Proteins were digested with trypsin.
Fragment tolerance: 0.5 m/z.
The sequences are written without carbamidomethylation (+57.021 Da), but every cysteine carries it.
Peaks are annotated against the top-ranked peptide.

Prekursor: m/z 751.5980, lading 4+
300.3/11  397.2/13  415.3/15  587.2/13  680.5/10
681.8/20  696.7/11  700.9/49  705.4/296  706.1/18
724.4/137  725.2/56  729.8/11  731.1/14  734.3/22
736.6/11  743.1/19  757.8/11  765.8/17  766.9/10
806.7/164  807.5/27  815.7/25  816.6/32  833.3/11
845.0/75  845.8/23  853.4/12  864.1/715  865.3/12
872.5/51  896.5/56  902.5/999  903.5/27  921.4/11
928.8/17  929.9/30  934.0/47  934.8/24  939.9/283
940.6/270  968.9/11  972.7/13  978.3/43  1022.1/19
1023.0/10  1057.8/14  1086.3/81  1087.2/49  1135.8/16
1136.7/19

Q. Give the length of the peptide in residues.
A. The peptide is 25 residues long.

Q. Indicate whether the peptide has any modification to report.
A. No reportable modification.

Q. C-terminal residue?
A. Arginine, symbol R.

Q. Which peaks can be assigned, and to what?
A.
ion	m/z
y12 2+	815.7
y16 3+	705.4
y17 2+	1086.3
y17 3+	724.4
y20 3+	845.0
y21 3+	864.1
y22 3+	902.5
y23 3+	939.9
y24 3+	978.3
b7	734.3
y19 3+ or y12-H2O 2+	806.7

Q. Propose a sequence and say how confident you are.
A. ADIDGDFVGAWLLTCIDHWDNERER (prob. 99%)

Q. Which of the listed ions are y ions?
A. y12, y16, y17, y20, y21, y22, y23 and y24.

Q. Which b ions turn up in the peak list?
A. b7.

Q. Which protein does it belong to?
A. HSac2 domain-containing protein (CGI_10014127, K1PH90), residues 107 to 131.